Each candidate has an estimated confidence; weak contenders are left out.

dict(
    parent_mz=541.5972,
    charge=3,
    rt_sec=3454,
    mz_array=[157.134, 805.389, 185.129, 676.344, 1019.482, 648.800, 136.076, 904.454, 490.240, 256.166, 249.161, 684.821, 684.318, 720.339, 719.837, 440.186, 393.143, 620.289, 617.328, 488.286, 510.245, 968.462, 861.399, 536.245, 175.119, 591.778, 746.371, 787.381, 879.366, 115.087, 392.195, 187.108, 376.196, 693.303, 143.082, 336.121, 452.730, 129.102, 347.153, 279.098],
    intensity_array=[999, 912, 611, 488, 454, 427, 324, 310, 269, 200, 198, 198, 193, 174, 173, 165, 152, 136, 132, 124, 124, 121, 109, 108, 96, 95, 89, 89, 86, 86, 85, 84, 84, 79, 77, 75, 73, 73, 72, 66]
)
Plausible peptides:
- ALAAGGYDVEK[Carboxymethyl]NNSR (prob. 75%)
- something else (prob. 25%)
Measured neutral mass: 1621.770 Da
Peak identities:
AA-CO internal	115.087
imm. Y	136.076
AA internal	143.082
a2	157.134
y1	175.119
b2	185.129
b3	256.166
YD internal	279.098
GYD internal	336.121
y3	376.196
GGYD internal	393.143
y7 2+	452.730
y4	490.240
y8 2+	510.245
y9 2+	591.778
y10 2+	620.289
y11 2+	648.800
y5	676.344
y12 2+	684.318
y12 2+ iso1	684.821
y13 2+	719.837
y13 2+ iso1	720.339
y6-H2O	787.381
y6	805.389
y7	904.454
y8	1019.482

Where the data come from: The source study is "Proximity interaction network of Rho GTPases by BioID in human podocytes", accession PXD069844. Species: Homo sapiens. The sample: material: immortalized podocytes, streptavidin pulldown; treatment: BioID bait Cdc42; genotype: wild type. Digestion was done with trypsin. The instrument in this experiment was Orbitrap Fusion.